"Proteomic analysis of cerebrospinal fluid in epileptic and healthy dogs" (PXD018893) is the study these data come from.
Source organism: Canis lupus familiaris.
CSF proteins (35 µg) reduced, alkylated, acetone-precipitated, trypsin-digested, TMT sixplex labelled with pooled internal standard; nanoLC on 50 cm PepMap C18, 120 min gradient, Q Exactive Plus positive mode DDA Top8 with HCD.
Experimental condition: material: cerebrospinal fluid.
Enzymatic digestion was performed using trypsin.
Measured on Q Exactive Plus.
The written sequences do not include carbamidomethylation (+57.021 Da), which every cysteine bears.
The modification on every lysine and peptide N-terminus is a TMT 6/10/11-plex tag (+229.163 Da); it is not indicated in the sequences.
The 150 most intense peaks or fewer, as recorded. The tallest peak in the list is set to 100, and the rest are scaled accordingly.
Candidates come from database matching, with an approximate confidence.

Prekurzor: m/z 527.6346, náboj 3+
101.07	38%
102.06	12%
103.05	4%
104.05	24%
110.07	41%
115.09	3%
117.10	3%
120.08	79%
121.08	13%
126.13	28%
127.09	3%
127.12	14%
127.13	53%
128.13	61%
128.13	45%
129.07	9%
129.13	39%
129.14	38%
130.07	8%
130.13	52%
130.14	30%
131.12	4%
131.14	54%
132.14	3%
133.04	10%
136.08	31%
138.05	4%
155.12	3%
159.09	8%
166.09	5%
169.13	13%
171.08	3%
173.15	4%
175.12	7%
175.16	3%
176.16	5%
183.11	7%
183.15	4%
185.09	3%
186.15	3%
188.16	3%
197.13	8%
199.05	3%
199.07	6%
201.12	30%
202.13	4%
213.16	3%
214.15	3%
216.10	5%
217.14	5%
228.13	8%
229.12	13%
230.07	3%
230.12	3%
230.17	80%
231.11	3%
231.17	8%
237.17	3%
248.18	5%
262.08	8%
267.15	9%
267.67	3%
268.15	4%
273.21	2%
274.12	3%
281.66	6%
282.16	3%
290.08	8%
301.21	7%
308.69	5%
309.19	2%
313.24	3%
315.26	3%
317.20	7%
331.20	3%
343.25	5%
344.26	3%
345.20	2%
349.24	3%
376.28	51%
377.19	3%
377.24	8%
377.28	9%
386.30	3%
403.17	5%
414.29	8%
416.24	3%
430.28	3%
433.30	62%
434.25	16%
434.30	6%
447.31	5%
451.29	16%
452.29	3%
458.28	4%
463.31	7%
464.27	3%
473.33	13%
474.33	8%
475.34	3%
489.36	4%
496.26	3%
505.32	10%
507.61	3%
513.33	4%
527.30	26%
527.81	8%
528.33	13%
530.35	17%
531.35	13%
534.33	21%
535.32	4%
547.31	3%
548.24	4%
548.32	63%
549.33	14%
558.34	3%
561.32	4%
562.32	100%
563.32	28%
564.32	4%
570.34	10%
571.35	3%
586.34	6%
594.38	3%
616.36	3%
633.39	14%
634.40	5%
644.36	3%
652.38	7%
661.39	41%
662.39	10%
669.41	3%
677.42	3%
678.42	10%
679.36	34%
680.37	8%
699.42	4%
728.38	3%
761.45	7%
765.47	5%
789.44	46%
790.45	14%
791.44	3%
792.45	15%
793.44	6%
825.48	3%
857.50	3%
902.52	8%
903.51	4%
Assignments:
101.07	immonium Q
104.05	immonium M
120.08	immonium F
121.08	immonium F iso1
126.13	reporter
127.12	reporter
127.13	reporter
128.13	reporter
128.13	reporter
129.13	reporter
129.14	reporter
130.13	reporter
130.14	reporter
131.14	reporter
132.14	reporter iso1
228.13	internal QV
230.17	intact tag
231.17	intact tag iso1
349.24	a1
376.28	y1
377.24	b1
377.28	y1 iso1
433.30	y2
434.30	y2 iso1
534.33	a3
548.32	y3
549.33	y3 iso1
562.32	b3
563.32	b3 iso1
564.32	b3 iso2
633.39	a4
634.40	a4 iso1
644.36	b4-NH3
661.39	b4
662.39	b4 iso1
679.36	y4
680.37	y4 iso1
761.45	a5
789.44	b5
790.45	b5 iso1
792.45	y5
Matches:
#1 FGQVQLMDGK, probability 99%
Modified residues: only the fixed ones; Molecular formula: C65[13C]8H119N15[15N]2O19S; Share of listed intensity explained: 64%; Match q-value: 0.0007; Source protein: Alpha-2-macroglobulin (A2M, A0A8C0PDB0); Protein positions: 366-375; Peptide ends: one end was not made by the enzyme